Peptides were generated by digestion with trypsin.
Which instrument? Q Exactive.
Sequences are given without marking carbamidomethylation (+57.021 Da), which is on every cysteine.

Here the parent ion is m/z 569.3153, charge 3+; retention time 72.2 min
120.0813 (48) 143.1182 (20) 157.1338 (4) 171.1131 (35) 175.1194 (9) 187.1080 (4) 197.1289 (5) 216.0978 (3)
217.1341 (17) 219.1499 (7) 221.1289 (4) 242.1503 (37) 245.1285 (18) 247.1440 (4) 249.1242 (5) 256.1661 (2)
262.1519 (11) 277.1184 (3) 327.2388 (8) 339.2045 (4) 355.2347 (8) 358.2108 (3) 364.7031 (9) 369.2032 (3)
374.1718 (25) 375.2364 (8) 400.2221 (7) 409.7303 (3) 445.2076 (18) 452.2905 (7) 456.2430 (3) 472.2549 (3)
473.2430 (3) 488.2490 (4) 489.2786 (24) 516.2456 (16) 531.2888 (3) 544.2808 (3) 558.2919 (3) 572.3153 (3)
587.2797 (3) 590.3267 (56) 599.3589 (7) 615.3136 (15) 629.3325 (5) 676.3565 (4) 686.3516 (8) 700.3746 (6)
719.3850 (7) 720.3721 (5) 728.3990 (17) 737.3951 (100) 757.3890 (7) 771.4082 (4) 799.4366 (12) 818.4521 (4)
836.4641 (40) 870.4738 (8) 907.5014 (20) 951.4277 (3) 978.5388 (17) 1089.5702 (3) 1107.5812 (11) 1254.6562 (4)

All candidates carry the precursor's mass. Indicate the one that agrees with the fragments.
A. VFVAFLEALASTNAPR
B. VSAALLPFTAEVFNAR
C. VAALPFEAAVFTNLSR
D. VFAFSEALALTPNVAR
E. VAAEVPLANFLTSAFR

Final answer: C, VAALPFEAAVFTNLSR.

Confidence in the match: confident, 99%
Assignments:
737.3951	y6
590.3267	y5
120.0813	imm(F)
836.4641	y7
242.1503	b3
171.1131	b2
374.1718	int. PFE
489.2786	y4
143.1182	a2
907.5014	y8
245.1285	int. PF
445.2076	int. PFEA
728.3990	b7
217.1341	int. PF-CO
978.5388	y9
516.2456	int. PFEAA
615.3136	int. PFEAAV
799.4366	b8
1107.5812	y10
262.1519	y2
175.1194	y1
327.2388	a4
355.2347	b4
870.4738	b9
375.2364	y3
452.2905	b5
219.1499	int. VF-CO
719.3850	y6-H2O
599.3589	b6
720.3721	y6-NH3
249.1242	int. FT
676.3565	y12^2+
1254.6562	y11
221.1289	int. FT-CO
818.4521	y7-H2O
247.1440	int. VF
472.2549	y4-NH3
369.2032	y6^2+
216.0978	int. TN
277.1184	int. FE
409.7303	y7-H2O^2+
572.3153	y5-H2O
358.2108	y3-NH3
1089.5702	y10-H2O
256.1661	int. AAL